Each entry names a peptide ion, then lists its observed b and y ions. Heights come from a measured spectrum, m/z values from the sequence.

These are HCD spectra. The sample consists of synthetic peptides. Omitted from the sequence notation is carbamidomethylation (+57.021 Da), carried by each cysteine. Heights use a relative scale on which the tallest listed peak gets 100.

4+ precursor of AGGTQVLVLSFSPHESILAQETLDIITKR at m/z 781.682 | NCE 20
870.822 / 100 "y23+++"
800.104 / 74 "y21+++"
762.396 / 61 "b15++"
762.409 / 61 "y20+++"
833.127 / 56 "y22+++"
903.844 / 51 "y24+++"
514.262 / 31 "b6+"
946.531 / 24 "y25+++"
733.399 / 24 "y19+++"
684.376 / 22 "y18+++"
415.194 / 20 "b5+"
627.346 / 19 "b7+"
287.135 / 19 "b4+"
655.365 / 18 "y17+++"
726.414 / 15 "b8+"
1143.110 / 13 "y20++"
1026.060 / 12 "y18++"
1199.652 / 11 "y21++"
982.544 / 10 "y17++"
865.488 / 9 "y15++"
1099.594 / 6 "y19++"
980.213 / 5 "y26+++"
1018.544 / 4 "b20++"
1073.599 / 4 "b11+"
129.066 / 4 "b2+"
175.119 / 4 "y1+"
954.515 / 4 "b19++"
623.014 / 3 "y16+++"

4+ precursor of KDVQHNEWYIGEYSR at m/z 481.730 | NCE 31
611.278 / 100 "y5+"
425.214 / 36 "y3+"
600.775 / 34 "b9++"
519.244 / 28 "b8++"
426.204 / 18 "b7++"
554.257 / 14 "y4+"
262.151 / 11 "y2+"
175.119 / 8 "y1+"
851.401 / 8 "b7+"
601.777 / 7 "y9++"
724.362 / 7 "y6+"
1037.480 / 6 "b8+"
485.221 / 5 "y11+++"
608.315 / 4 "b5+"
213.111 / 2 "y3++"
244.129 / 2 "b2+"
361.683 / 2 "b6++"
722.358 / 2 "b6+"
685.828 / 1 "b11++"
657.317 / 1 "b10++"
362.685 / 1 "y6++"
1200.543 / 1 "b9+"
306.143 / 1 "y5++"
343.198 / 1 "b3+"

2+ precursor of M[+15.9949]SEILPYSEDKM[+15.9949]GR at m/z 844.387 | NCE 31
1098.488 / 100 "y9+"
364.117 / 48 "b3+"
477.201 / 44 "b4+"
235.075 / 32 "b2+"
1211.573 / 23 "y10+"
549.748 / 15 "y9++"
606.290 / 9 "y10++"
507.271 / 9 "y4+"
590.285 / 8 "b5+"
1324.657 / 5 "y11+"
838.372 / 5 "y7+"
1001.436 / 4 "y8+"
937.434 / 3 "b8+"
622.298 / 3 "y5+"
751.340 / 2 "y6+"
232.140 / 2 "y2+"
662.832 / 2 "y11++"
770.869 / 2 "y13++"
379.176 / 2 "y3+"
1540.731 / 1 "y13+"
175.119 / 1 "y1+"
1453.699 / 1 "y12+"
687.338 / 1 "b6+"
501.221 / 1 "y8++"
727.353 / 1 "y12++"